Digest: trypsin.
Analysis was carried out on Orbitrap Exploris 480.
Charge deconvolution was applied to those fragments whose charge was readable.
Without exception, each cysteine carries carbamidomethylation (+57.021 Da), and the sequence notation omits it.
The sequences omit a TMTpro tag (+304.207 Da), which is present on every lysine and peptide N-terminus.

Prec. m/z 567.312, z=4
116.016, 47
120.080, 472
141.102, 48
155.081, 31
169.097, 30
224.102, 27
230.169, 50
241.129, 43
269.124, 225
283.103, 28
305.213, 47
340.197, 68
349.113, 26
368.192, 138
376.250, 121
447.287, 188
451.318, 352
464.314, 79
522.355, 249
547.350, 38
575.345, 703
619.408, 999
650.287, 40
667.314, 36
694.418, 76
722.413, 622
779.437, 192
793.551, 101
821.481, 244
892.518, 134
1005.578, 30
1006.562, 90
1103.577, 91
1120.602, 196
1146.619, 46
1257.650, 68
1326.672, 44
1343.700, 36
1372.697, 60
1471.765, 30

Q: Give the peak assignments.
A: y1 +K 451.318; y2 +A 522.355; y3 +P 619.408; y4 +C 779.437; y8 1146.619; b1 +A 376.250; b2 +A 447.287; b3 +Q 575.345; b4 +F 722.413; b5 +V 821.481; b6 +A 892.518; b7 +N 1006.562; b8 +N 1120.602; b8-NH3 1103.577; b10-NH3 1257.650; a3 547.350; a4 694.418; internal PA-CO 141.102; internal PG 155.081; internal PA 169.097; internal NPG 269.124; internal PGNV 368.192; imm F 120.080; tag ion 305.213

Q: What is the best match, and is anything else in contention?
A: AAQFVANNPGNVCPAK
Confidence in the match: very high

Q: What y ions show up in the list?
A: y1, y2, y3, y4 and y8.

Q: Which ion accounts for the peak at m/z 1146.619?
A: m/z 1146.619 corresponds to y8, i.e. the last 8 residues (PGNVCPAK), charge 1+.

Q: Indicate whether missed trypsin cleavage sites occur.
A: None.